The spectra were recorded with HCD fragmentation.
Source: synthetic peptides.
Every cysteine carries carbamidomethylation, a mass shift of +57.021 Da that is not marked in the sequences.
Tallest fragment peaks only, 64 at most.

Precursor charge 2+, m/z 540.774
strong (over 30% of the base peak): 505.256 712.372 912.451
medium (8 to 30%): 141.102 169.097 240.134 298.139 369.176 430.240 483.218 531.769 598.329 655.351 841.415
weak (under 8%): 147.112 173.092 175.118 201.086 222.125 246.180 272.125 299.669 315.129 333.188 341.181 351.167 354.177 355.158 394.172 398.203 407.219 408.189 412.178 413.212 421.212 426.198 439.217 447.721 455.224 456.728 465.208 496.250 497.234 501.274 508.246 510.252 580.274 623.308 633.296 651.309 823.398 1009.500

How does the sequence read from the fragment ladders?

The precursor at m/z 540.774, charge 2+, has a neutral mass of 1079.533 Da.

From a start of water plus a proton (19.018), the y ions read from the C-terminal end:
y1 175.118: +156.100 = R
y3 333.188: +158.070 = tentatively A + S, or G + T, order unknown
y4 430.240: +97.052 = P
y5 501.274: +71.034 = A
y6 598.329: +97.055 = P
y7 655.351: +57.022 = G
y8 712.372: +57.021 = G
y9 841.415: +129.043 = E
y10 912.451: +71.036 = A
y11 1009.500: +97.049 = P
From the last y ion to the intact peptide (MH+): 71.04 = A

The b series is read from the N-terminus and starts from a proton (1.007):
b2 169.097: +168.090 = tentatively A + P, order unknown
b3 240.134: +71.037 = A
b4 369.176: +129.042 = E
b5 426.198: +57.022 = G
b6 483.218: +57.020 = G
b7 580.274: +97.056 = P
b8 651.309: +71.035 = A

Reading, N- to C-terminus: APAEGGPAP[158.070 Da]R (unresolved stretches are given as masses).

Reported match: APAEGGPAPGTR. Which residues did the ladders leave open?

Gap 158.070 -> GT (158.069)
The whole peptide comes to 1079.536 Da, against 1079.533 measured.

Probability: 99%
Fragment ions: a2 = 141.10 | b2 = 169.10 | int AE-CO = 173.09 | y1 = 175.12 | int AE = 201.09 | b3-H2O = 222.13 | b3 = 240.13 | int PAE = 298.14 | y6²⁺ = 299.67 | int AEGG = 315.13 | y3 = 333.19 | a4 = 341.18 | b4-H2O = 351.17 | int PAEG = 355.16 | b4 = 369.18 | a5 = 398.20 | b5-H2O = 408.19 | int PAEGG = 412.18 | y4-NH3 = 413.21 | y9²⁺ = 421.21 | b5 = 426.20 | y4 = 430.24 | y10-H2O²⁺ = 447.72 | a6 = 455.22 | y10²⁺ = 456.73 | b6-H2O = 465.21 | b6 = 483.22 | y11-H2O²⁺ = 496.25 | y5 = 501.27 | y11²⁺ = 505.26 | prec-H2O²⁺ = 531.77 | b7 = 580.27 | y6 = 598.33 | b8-H2O = 633.30 | b8 = 651.31 | y7 = 655.35 | y8 = 712.37 | y9-H2O = 823.40 | y9 = 841.42 | y10 = 912.45 | y11 = 1009.50